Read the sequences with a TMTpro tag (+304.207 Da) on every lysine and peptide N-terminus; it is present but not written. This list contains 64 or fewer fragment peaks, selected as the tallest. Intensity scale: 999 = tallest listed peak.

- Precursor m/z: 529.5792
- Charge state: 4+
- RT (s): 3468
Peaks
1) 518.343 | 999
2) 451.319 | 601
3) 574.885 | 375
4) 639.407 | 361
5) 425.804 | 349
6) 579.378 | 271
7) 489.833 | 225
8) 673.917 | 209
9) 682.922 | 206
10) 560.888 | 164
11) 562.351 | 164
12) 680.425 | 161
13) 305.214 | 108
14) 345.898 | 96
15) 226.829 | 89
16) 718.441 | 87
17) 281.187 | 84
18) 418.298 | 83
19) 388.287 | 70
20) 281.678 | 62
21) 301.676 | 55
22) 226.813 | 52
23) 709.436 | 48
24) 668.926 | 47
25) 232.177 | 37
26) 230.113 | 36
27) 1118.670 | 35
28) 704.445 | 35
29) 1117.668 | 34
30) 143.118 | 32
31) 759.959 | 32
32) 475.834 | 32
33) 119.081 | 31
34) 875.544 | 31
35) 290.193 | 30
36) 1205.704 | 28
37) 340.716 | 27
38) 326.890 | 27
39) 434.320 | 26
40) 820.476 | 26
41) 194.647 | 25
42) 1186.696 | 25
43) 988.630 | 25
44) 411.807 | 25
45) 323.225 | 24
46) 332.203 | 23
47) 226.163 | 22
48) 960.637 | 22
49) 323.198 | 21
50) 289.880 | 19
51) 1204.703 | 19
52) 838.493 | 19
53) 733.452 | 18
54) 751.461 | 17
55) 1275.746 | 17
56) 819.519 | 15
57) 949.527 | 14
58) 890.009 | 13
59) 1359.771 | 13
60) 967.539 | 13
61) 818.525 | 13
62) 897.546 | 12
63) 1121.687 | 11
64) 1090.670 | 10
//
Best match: LKQGIESATQK
Match probability: 0.99
Elemental formula: C75[13C]21H166N18[15N]6O27
Monoisotopic mass: 2114.2881 Da
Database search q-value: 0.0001
Measured neutral mass: 2114.288 Da
What each peak is: 226.16: y1++, 230.11: internal TQ, 281.68: y2-NH3++, 290.19: y2++, 305.21: tag ion, 332.20: y3-NH3++, 340.72: y3++, 418.30: b1, 425.80: b2++, 451.32: y1, 489.83: b3++, 518.34: b4++, 562.35: y2-NH3, 574.89: b5++, 579.38: y2, 639.41: b6++, 673.92: b7-H2O++, 680.43: y3, 682.92: b7++, 709.44: b8-H2O++, 718.44: b8++, 733.45: y4-H2O, 751.46: y4, 759.96: b9-H2O++, 838.49: y5, 949.53: y6-H2O, 967.54: y6

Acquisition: Enzyme used for proteolysis: trypsin. For these measurements the instrument was Orbitrap Fusion Lumos.